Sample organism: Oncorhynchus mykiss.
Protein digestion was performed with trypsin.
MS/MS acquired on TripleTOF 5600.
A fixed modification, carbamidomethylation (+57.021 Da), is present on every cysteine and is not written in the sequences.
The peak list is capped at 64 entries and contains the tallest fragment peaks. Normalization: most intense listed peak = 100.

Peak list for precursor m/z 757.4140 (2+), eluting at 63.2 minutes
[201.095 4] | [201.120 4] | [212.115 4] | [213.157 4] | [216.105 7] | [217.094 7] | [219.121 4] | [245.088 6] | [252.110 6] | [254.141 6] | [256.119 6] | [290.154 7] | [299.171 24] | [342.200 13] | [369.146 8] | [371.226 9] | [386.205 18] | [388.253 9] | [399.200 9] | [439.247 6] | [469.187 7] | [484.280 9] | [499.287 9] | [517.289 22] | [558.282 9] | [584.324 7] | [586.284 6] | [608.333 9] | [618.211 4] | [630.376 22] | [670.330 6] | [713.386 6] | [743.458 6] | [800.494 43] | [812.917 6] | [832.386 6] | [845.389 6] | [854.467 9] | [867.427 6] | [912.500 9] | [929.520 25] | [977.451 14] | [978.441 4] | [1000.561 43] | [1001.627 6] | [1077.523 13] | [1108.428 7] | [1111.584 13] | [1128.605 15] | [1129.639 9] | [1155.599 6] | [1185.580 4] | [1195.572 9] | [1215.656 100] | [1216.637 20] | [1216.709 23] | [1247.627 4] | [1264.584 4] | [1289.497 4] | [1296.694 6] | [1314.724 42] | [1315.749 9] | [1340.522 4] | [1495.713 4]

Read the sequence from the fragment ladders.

Neutral mass 1512.813 Da (precursor m/z 757.4140, 2+).

From a start of water plus a proton (19.018), the y ions read from the C-terminal end:
y ion 388.253: +369.235 = an unassigned stretch
y ion 517.289: +129.036 = E
y ion 630.376: +113.087 = L/I
y ion 743.458: +113.082 = L/I
y ion 800.494: +57.036 = G
y ion 929.520: +129.026 = E
y ion 1000.561: +71.041 = A
y ion 1128.605: +128.044 = Q
y ion 1215.656: +87.051 = S
y ion 1314.724: +99.068 = V
Delta mass, final y ion to intact peptide (MH+): 199.10 = a gap, perhaps A + Q

The b ladder begins at 1.007 (a proton) and is read from the N-terminus:
b ion 299.171: +298.164 = an unassigned stretch
b ion 386.205: +87.034 = S

The steps fix [199.10]VSQAEGLLE[369.235], where a mass stands for residues that they leave open. L stands for leucine or isoleucine, which have the same mass.

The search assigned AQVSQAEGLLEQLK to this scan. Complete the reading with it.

199.10 Da is AQ, whose residues add up to 199.096.
369.235 Da is QLK, whose residues add up to 369.238.
Its calculated mass is 1512.815 Da, and the precursor gives 1512.813.

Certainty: high
Marked peaks: y11 (1215.66); y9 (1000.56); y7 (800.49); y12 (1314.72); y8 (929.52); b3 (299.17); y5 (630.38); y4 (517.29); b4 (386.21); y10 (1128.61); y10-NH3 (1111.58); y11^2+ (608.33); y4-H2O (499.29); y3-NH3 (371.23); y3 (388.25); y8-NH3 (912.50); y13-NH3^2+ (713.39); y6 (743.46); b9-NH3 (867.43); y12-H2O (1296.69)